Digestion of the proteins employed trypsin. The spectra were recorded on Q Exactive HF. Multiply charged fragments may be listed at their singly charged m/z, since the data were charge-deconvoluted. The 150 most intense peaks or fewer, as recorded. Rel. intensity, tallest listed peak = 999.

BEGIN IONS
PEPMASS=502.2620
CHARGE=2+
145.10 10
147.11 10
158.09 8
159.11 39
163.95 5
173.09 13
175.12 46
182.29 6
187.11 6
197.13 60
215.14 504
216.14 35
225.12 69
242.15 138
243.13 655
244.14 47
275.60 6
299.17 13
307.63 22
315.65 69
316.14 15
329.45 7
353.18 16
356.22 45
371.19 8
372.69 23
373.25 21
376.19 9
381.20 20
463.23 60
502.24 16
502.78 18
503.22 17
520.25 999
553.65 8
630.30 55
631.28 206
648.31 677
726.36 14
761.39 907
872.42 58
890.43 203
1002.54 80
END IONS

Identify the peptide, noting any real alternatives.
LELQGSNSR
Confidence: 99%

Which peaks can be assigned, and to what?
175.12,y1
376.19,y3
463.23,y4
520.25,y5
648.31,y6
761.39,y7
381.20,y7 2+
890.43,y8
243.13,b2
356.22,b3
158.09,y1-NH3
630.30,y6-H2O
631.28,y6-NH3
315.65,y6-H2O 2+
316.14,y6-NH3 2+
372.69,y7-NH3 2+
872.42,y8-H2O
225.12,b2-H2O
215.14,a2
242.15,LQ internal
299.17,LQG internal
353.18,ELQ-H2O internal
371.19,ELQ internal
216.14,a2 isotope
244.14,b2 isotope

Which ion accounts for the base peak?
It is y5 at m/z 520.25: the last 5 residues (GSNSR), charge 1+.

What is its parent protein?
Nucleolin (Ncl, P09405), residues 556 to 564.

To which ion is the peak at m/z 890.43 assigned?
m/z 890.43 is y8: the last 8 residues (ELQGSNSR), charge 1+.

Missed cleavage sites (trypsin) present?
No missed cleavages.